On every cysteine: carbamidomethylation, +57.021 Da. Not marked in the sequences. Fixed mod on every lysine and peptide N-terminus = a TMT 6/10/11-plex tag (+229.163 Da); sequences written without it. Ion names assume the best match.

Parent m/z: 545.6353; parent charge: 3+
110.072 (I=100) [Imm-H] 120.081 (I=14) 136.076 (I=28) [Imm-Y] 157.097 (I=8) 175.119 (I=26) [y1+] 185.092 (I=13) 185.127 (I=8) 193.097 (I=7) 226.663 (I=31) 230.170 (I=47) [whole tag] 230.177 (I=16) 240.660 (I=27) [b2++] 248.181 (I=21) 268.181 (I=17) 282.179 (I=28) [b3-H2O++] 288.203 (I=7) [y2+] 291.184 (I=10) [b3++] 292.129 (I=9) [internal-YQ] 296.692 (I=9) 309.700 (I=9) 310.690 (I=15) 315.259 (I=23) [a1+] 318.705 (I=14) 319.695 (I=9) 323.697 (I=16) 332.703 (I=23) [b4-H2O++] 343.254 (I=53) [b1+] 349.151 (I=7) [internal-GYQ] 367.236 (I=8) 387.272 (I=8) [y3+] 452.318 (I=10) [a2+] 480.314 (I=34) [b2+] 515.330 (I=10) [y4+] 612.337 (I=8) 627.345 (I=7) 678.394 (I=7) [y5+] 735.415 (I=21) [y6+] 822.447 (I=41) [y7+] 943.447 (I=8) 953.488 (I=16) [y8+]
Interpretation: IHTTMSGYQVLR
How sure: firm
Modified residues: only the fixed ones
Formula: C69[13C]4H120N19[15N]O20S
Precursor error: +1.7 ppm
Share of listed intensity explained: 69%
Bond coverage: 11 of 11
Protein: Nucleolar protein 6 (NOL6, Q9H6R4)
Species: Homo sapiens
Measured neutral mass: 1633.884 Da

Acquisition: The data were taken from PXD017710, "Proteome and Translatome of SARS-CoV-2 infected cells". Biological source: Homo sapiens. Experimental condition: run type: fraction series; material: cells; fraction: 8. The proteins had been digested by trypsin. Instrument used: Q Exactive HF. Fragmentation used: HCD.